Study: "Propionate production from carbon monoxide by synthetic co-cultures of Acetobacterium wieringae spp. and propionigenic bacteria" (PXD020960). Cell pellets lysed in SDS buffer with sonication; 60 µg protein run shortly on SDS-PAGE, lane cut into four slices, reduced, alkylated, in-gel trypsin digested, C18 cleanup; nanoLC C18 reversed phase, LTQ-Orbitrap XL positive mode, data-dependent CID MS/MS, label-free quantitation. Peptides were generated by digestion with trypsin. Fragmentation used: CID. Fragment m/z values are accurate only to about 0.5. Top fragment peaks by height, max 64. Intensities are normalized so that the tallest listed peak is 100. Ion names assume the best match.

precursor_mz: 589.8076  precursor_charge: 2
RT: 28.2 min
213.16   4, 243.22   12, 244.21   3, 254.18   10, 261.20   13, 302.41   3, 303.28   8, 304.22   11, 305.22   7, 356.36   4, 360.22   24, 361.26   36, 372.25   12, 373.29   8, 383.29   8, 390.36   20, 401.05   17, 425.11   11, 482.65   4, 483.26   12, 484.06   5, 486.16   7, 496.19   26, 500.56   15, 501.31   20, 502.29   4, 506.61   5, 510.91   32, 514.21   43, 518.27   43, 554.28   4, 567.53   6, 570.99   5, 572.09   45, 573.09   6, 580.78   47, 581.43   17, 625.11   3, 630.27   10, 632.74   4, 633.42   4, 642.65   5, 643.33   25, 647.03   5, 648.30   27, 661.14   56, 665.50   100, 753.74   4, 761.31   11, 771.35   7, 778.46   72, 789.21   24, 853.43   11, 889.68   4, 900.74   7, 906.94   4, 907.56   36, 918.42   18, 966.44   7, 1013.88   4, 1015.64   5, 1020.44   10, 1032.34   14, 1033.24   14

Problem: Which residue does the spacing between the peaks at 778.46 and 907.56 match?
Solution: The spacing of 129.10 matches glutamate (E), whose residue mass is 129.04.

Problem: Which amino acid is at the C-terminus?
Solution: Lysine, symbol K.

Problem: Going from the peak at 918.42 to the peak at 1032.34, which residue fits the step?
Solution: Observed 113.92, residue mass 114.04, matched to asparagine (N).

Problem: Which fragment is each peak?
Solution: y2-18 (243.22), b3-18 (254.18), y2 (261.20), y3-18 (372.25), b4-18 (383.29), y3 (390.36), b4 (401.05), b5-18 (496.19), y4-17 (501.31), y4-17 13C (502.29), y8^2 (510.91), b5 (514.21), y4 (518.27), y9^2 (554.28), p-18^2 (580.78), a6 (633.42), b6-18 (643.33), y5-17 (648.30), b6 (661.14), y5 (665.50), y6-17 or a7 (761.31), b7-18 (771.35), y6 (778.46), b7 (789.21), y7 (907.56), b8 (918.42), y8 (1020.44), b9 (1032.34)

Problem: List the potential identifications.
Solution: ASLELFQENK
Estimated probability: 0.99

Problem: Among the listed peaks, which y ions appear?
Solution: y2, y3, y4, y5, y6, y7, y8 and y9.